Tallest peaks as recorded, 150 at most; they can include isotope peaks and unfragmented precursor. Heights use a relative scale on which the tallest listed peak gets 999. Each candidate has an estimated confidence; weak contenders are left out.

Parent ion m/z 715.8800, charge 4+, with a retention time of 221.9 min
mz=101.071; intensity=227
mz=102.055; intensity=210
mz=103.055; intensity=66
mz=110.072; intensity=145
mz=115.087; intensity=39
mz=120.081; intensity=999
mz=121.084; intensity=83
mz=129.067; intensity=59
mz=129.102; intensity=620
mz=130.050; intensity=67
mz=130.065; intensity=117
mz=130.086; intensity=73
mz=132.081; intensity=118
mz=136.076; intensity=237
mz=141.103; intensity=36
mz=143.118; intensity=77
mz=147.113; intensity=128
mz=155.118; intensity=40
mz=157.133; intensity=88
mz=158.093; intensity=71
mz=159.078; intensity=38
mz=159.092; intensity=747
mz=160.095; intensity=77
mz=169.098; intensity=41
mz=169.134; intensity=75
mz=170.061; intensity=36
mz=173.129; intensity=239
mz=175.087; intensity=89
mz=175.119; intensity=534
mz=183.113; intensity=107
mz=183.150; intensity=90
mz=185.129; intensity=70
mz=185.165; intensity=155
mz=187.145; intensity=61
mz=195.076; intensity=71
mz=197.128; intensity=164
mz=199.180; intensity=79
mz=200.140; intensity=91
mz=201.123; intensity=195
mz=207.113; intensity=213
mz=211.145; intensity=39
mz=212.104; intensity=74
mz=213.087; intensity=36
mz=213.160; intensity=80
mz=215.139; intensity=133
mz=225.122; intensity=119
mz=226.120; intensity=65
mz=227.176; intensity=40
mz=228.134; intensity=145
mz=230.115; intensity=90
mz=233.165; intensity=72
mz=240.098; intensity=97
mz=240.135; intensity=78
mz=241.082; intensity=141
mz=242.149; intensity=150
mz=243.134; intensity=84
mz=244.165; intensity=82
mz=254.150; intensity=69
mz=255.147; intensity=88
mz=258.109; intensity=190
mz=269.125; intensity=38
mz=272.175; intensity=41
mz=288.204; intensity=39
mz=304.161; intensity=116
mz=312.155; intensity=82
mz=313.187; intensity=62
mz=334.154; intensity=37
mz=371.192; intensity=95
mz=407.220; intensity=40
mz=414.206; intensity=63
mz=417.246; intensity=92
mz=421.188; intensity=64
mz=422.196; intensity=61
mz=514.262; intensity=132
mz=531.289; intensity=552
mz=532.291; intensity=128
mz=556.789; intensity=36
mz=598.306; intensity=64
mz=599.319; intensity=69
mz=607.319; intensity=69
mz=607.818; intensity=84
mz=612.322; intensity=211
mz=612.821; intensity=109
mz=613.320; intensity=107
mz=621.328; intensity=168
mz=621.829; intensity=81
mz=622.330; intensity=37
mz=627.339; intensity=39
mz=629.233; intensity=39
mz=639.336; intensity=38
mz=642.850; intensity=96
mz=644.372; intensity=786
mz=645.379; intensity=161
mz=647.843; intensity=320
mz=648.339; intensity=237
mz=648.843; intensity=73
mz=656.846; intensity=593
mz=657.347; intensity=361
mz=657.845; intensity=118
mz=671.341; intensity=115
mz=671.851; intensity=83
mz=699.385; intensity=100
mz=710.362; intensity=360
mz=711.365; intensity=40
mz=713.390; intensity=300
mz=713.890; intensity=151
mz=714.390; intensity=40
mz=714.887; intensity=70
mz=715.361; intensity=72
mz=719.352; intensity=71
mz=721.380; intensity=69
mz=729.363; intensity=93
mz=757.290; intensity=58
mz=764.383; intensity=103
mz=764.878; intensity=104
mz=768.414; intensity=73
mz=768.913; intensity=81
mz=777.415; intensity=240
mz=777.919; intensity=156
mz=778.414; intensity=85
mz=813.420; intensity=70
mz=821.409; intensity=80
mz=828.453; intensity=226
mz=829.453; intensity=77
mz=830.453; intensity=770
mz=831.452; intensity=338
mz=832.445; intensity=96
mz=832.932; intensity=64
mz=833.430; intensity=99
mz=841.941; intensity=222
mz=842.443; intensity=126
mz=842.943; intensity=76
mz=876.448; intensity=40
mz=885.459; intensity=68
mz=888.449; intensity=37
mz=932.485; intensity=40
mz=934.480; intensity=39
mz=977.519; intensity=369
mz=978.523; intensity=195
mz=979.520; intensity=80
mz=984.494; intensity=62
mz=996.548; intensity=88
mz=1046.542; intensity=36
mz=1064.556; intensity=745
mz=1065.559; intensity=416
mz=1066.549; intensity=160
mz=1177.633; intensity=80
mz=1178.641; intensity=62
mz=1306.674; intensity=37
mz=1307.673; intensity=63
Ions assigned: 175.119 (y1); 304.161 (y2); 417.246 (y3); 531.289 (y4); 644.372 (y5); 830.453 (y6); 977.519 (y7); 1064.556 (y8); 1177.633 (y9); 1306.674 (y10); 932.485 (y16++); 201.123 (b2); 828.453 (b7); 996.548 (b9); 621.328 (b12++); 656.846 (b13++); 713.390 (b14++); 777.415 (b15++); 841.941 (b16++); 599.319 (b17+++); 158.093 (y1-NH3); 514.262 (y4-NH3); 627.339 (y5-NH3); 813.420 (y6-NH3); 407.220 (y6-NH3++); 1046.542 (y8-H2O); 183.113 (b2-H2O); 1066.549 (b10-NH3); 612.322 (b12-H2O++); 647.843 (b13-H2O++); 768.414 (b15-H2O++); 832.932 (b16-H2O++); 833.430 (b16-NH3++); 173.129 (a2); 141.103 (int PA-CO); 157.133 (int AL-CO); 169.098 (int PA); 185.129 (int AL); 200.140 (int LN-CO); 212.104 (int GTA-H2O); 213.087 (int DP); 215.139 (int EI-CO); 225.122 (int EI-H2O); 228.134 (int LN); 230.115 (int GTA); 240.098 (int QE-H2O); 242.149 (int LQ); 243.134 (int EI); 258.109 (int QE); 313.187 (int ALQ); 334.154 (int FW); 371.192 (int LQE); 421.188 (int SFW); 101.071 (imm(Q)); 102.055 (imm(E)); 120.081 (imm(F)); 159.092 (imm(W)); 121.084 (imm(F) iso1); 160.095 (imm(W) iso1); 532.291 (y4 iso1); 612.821 (b12-H2O++ iso1); 613.320 (b12-H2O++ iso2); 621.829 (b12++ iso1); 622.330 (b12++ iso2); 645.379 (y5 iso1); 648.339 (b13-H2O++ iso1); 648.843 (b13-H2O++ iso2); 657.347 (b13++ iso1); 657.845 (b13++ iso2); 713.890 (b14++ iso1); 714.390 (b14++ iso2); 768.913 (b15-H2O++ iso1); 777.919 (b15++ iso1); 778.414 (b15++ iso2); 829.453 (b7 iso1); 831.452 (y6 iso1); 842.443 (b16++ iso1); 842.943 (b16++ iso2); 978.523 (y7 iso1); 979.520 (y7 iso2); 1065.559 (y8 iso1); 1178.641 (y9 iso1); 1307.673 (y10 iso1)
Rank 1: VTKLDRDPASGTALQEISFWLNLER isolated at M+1 - 90%
Modifications: none; Molecular formula: C127H203N35O40; Monoisotopic mass: 2858.4927 Da; Matched intensity: 71%; Backbone bonds with an ion: 16 of 24; Protein match: Cytoplasmic dynein 1 heavy chain 1 (DYNC1H1, Q14204); Stretches of unproven order: V1-T2, K3-D7, P8-A9, S10-T12

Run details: The sample derives from Homo sapiens. Recorded for this sample: material: primary fibroblasts; treatment: interleukin 1-beta; extract: cytoplasmic fraction; method: Q Exactive, data-dependent, label-free. Protein digestion was performed with trypsin. Tandem mass spectra were obtained by HCD.